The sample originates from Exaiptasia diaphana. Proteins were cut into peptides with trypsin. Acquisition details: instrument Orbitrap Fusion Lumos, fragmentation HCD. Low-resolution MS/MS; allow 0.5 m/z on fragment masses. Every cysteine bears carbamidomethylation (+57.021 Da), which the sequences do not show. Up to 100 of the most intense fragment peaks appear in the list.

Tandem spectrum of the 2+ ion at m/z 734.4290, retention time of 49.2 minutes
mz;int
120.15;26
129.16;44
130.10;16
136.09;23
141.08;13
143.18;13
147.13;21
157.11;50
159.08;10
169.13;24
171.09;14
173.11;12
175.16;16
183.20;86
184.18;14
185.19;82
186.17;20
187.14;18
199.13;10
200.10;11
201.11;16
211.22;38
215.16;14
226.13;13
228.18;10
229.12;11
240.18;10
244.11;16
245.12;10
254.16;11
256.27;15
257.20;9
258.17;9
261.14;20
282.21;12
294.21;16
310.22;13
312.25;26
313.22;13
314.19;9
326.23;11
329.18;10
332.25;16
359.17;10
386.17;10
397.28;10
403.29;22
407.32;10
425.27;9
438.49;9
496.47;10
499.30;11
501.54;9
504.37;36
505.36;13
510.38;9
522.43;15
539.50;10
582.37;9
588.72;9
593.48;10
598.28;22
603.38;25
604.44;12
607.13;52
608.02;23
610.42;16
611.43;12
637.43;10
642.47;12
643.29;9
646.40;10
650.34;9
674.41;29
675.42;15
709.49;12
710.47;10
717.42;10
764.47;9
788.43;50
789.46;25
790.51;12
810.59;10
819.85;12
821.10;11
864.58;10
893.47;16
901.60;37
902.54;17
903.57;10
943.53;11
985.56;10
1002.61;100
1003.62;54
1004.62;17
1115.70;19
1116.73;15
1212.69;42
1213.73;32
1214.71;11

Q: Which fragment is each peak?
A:
* 147.13 = y1
* 261.14 = y2
* 332.25 = y3
* 403.29 = y4
* 504.37 = y5
* 603.38 = y6
* 674.41 = y7
* 788.43 = y8
* 901.60 = y9
* 1002.61 = y10
* 1115.70 = y11
* 1212.69 = y12
* 607.13 = y12++
* 642.47 = y13++
* 185.19 = b2
* 256.27 = b3
* 129.16 = y1-H2O
* 985.56 = y10-NH3
* 157.11 = a2
* 228.18 = a3
* 505.36 = y5 13C
* 604.44 = y6 13C
* 675.42 = y7 13C
* 789.46 = y8 13C
* 902.54 = y9 13C
* 1003.62 = y10 13C
* 1116.73 = y11 13C
* 1213.73 = y12 13C

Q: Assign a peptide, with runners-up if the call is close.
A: ALAPITLNAVTAANK
Estimated confidence: confident